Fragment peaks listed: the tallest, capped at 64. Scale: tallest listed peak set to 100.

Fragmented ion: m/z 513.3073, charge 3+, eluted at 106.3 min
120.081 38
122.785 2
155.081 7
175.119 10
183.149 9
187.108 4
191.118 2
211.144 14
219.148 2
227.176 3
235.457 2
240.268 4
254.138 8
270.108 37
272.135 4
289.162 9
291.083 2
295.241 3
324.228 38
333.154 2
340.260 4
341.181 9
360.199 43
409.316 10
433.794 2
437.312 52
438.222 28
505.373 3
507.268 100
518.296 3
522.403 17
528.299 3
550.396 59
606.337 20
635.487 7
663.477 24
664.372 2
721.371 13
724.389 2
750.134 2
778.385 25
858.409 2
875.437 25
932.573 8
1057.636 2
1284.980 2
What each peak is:
  120.08 imm. F
  155.08 internal PG
  175.12 y1
  183.15 a2
  211.14 b2
  227.18 internal LL
  254.14 y4(2+)
  270.11 internal PGD
  272.14 y2-NH3
  289.16 y2
  324.23 b3
  333.15 internal FAN
  340.26 internal LLL
  360.20 y3
  409.32 a4
  437.31 b4
  438.22 y8(2+)
  507.27 y4
  522.40 a5
  550.40 b5
  606.34 y5
  635.49 a6
  663.48 b6
  778.39 y7
  858.41 y8-NH3
  875.44 y8
  932.57 b9
Best hit: LPLLLIPGDVFANR (confidence 99%)
Formula: C73H120N18O18
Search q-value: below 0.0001
Species: Paracoccus denitrificans
Stretches of unproven order: L1-P2, G8-D9

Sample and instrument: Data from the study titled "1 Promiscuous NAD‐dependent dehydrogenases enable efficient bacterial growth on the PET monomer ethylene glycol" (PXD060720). Material from Paracoccus denitrificans SD1 was analysed. Conditions of this sample: material: cells. The protein sample was treated with trypsin for digestion. How were the spectra acquired? On Orbitrap Exploris 480, using HCD.